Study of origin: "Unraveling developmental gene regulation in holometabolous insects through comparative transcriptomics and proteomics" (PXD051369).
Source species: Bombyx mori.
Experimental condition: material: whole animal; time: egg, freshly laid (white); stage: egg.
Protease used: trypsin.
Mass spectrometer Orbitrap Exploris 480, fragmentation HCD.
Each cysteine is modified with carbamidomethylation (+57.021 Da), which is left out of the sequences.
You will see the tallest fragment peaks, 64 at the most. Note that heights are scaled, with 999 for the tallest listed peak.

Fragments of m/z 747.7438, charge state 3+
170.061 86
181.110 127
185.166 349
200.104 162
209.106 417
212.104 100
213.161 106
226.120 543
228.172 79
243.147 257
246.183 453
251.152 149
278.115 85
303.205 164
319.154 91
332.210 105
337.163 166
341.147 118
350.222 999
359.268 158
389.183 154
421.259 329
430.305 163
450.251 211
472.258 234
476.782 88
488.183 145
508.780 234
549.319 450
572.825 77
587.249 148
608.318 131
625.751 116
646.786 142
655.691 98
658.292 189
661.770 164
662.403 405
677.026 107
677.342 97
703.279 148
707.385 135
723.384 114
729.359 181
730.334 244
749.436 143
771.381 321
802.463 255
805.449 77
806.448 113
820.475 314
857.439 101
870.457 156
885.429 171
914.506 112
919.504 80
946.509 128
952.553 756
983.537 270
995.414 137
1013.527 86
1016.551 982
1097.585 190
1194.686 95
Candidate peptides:
1) VLHAQISAYNKPNEM[+15.9949]VALVK: 0.99
Modified residues: oxidation on M15
Chemical formula: C100H165N27O29S
Precursor error: +4.8 ppm
Intensity explained: 70%
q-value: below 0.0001
Observed mass: 2240.210 Da
Residues whose order the peaks leave open: V1-L2, E14-V16, V19-K20
Peak labels: 350.222 b3, 1016.551 y9, 952.553 y9-CH4SO, 246.183 y2, 549.319 b5, 209.106 int. HA, 662.403 b6, 185.166 a2, 421.259 b4, 820.475 b8, 983.537 b9, 243.147 int. NK, 802.463 b8-H2O, 508.780 y9++, 450.251 int. LHAQ, 1097.585 b10, 658.292 int. PNEM[+15.9949]VA, 337.163 int. HAQ, 430.305 y4, 200.104 int. AQ, 359.268 y3, 251.152 int. LH, 488.183 int. PNEM[+15.9949], 749.436 b7, 946.509 y17++, 181.110 int. HA-CO, 341.147 int. PNE, 914.506 y17-CH4SO++, 677.026 y18+++, 213.161 b2, 332.210 b3-H2O, 212.104 int. PN, 1194.686 y11-CH4SO, 476.782 y9-CH4SO++, 278.115 int. YN, 919.504 y8, 228.172 y2-H2O, 572.825 y10++, 805.449 y7